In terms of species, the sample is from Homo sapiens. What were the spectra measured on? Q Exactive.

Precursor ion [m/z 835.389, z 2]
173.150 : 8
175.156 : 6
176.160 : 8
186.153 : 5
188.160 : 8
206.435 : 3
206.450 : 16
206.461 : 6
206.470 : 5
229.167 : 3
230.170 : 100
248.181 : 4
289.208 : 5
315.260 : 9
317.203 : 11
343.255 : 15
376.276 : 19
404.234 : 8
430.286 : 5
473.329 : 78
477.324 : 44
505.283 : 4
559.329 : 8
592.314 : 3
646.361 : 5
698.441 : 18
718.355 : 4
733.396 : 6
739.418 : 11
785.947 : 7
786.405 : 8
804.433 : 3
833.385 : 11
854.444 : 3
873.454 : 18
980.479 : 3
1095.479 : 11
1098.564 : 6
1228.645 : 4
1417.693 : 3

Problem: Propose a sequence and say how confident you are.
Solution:
  (tmt)-SSTSGS(ph)DFDTK(tmt) - 95%
  (tmt)-SSTS(ph)GSDFDTK(tmt) - 5%

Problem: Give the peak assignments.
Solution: 376.276 = y1 +K(tmt), 477.324 = y2 +T, 739.418 = y4 +FD, 854.444 = y5 +D, 317.203 = b1 +(tmt)-S, 404.234 = b2 +S, 505.283 = b3 +T, 592.314 = b4 +S, 718.355 = b6-H3PO4, 833.385 = b7-H3PO4, 1095.479 = b9-H3PO4, 289.208 = a1, 786.405 = prec-H3PO4 2+, 230.170 = intact tag

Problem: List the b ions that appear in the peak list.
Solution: b1, b2, b3 and b4.

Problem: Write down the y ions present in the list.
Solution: y1, y2, y4 and y5.

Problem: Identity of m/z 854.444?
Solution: m/z 854.444 is identified as y5, representing the last 5 residues (DFDTK), charge 1+.

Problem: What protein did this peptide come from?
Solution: Transcriptional regulator ATRX (ATRX, P46100), residues 783 to 793.